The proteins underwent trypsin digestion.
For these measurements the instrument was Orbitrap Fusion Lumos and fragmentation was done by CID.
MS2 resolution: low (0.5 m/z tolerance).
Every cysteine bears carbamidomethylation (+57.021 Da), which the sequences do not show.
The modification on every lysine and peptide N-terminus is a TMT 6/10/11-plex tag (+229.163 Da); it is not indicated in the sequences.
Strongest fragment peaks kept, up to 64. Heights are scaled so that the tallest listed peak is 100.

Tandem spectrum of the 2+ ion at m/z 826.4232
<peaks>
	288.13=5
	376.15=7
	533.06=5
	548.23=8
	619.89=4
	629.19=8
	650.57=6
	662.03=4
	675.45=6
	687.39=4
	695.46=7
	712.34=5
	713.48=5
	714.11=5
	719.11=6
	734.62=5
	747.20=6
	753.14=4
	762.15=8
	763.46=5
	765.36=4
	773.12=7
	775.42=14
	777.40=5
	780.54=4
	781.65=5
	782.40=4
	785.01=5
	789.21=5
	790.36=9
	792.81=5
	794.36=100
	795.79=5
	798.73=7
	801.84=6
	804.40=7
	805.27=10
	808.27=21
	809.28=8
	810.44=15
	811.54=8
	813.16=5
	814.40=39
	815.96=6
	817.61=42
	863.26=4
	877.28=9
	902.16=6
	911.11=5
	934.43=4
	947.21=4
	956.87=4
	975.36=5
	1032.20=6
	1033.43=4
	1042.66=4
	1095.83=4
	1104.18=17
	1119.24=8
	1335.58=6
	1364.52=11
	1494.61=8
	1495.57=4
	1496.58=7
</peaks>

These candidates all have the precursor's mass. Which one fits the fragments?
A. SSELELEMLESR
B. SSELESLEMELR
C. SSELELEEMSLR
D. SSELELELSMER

B, peptide SSELESLEMELR. Matched ions (b and y): 5 for A, 11 for B, 7 for C and 5 for D.

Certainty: 99%
Interpreted peaks:
y_2 288.13
a_2 376.15
b_3 533.06
y_4 548.23
a_5 747.20
b_5 775.42
y_6 790.36
precursor-H2O++ 817.61
y_7 877.28
b_7 975.36
b_8 1104.18
y_11 1335.58
b_10 1364.52